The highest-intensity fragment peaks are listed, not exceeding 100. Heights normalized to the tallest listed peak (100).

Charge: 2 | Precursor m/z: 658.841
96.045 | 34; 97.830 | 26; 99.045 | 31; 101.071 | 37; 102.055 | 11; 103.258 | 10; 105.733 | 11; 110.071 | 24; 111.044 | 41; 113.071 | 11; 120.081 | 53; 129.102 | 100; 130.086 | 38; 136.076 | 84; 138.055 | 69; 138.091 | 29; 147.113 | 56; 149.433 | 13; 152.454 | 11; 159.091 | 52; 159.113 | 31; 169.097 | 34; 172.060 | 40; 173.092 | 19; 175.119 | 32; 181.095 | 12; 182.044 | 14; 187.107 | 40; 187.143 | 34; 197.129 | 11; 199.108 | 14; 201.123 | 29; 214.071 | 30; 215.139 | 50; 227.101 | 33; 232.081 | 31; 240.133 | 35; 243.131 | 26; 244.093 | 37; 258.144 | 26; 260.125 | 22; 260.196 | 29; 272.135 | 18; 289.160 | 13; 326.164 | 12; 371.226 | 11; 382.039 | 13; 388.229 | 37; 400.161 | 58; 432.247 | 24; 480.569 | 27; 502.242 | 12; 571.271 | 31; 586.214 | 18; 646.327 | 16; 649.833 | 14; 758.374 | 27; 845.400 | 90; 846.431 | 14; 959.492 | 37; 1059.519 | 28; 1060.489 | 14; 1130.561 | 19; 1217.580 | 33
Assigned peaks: {"147.113": "y1 +K", "260.196": "y2 +I", "432.247": "y3 +D[Carbamidomethyl]", "758.374": "y5 +YY", "845.400": "y6 +S", "1059.519": "y8 +TL", "1130.561": "y9 +A", "187.107": "b2 +VS", "258.144": "b3 +A", "129.102": "y1-H2O", "130.086": "y1-NH3", "169.097": "b2-H2O", "240.133": "b3-H2O", "159.113": "a2", "649.833": "precursor-H2O^2+", "260.125": "int. SAT", "586.214": "int. SYYD[Carbamidomethyl]", "136.076": "Imm-Y"}
Match: VSATLSYYD[Carbamidomethyl]IK (confidence 90%)
Calculated mass: 1315.6660 Da | Intensity explained: 37% | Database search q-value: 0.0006 | Protein: Iron complex outermembrane recepter protein (SAMN05444388_11291, A0A1M5TY00) | Protein positions: 626-636 | Taxon: Flavobacterium johnsoniae | Precursor neutral mass: 1315.667 Da | Residues whose order the peaks leave open: V1-S2, T4-L5

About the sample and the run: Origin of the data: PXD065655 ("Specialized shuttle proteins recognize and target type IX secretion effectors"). organism=Flavobacterium johnsoniae. Sample conditions: strain: CJ1827 (streptomycin-resistant derivative of ATCC 17061); material: cell lysate; medium: Casitone Yeast Extract (CYE); extract: anti-GFP co-immunoprecipitation after DSSO cross-linking. Proteins were subjected to digestion with trypsin. Spectrometer: Q Exactive Plus. Processing: isotope clusters collapsed and converted to charge 1; other peaks left as measured.